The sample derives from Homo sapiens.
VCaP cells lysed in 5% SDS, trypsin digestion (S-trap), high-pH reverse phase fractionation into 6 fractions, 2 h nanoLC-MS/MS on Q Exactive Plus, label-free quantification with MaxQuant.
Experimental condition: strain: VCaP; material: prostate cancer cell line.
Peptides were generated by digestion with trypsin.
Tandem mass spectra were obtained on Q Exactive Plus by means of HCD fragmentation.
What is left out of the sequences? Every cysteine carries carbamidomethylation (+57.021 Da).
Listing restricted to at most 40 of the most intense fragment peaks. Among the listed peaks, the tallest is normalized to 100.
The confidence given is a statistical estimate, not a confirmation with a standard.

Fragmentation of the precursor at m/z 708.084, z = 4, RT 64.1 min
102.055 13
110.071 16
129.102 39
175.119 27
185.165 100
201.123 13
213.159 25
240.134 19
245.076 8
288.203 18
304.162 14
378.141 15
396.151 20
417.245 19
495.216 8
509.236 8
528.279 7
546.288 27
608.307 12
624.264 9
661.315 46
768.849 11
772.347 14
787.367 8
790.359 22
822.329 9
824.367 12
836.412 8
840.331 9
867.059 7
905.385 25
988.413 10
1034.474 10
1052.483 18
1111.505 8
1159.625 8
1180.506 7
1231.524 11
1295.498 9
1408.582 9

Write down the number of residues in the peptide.
23 residues in total.

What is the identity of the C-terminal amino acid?
Arginine, i.e. R.

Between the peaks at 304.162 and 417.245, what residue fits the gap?
That is a gap of 113.083, so it matches leucine or isoleucine (L/I) (residue mass 113.084).

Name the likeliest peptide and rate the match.
LVEEHLDSEIQKLDQM(+15.99)DEDELER (near certain)

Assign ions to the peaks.
102.06 immonium E, 110.07 immonium H, 175.12 y1, 185.17 a2, 213.16 b2, 245.08 internal DE, 304.16 y2, 378.14 internal EEH-H2O, 396.15 internal EEH, 417.25 y3, 495.22 internal VEEH, 509.24 internal EEHL, 528.28 y4-H2O, 546.29 y4, 608.31 b5, 661.32 y5, 768.85 y12++, 772.35 y6-H2O, 790.36 y6, 824.37 y13-NH3++, 836.41 b7, 905.39 y7, 1034.47 b9-H2O, 1052.48 b9, 1111.51 y18++, 1295.50 y10, 1408.58 y11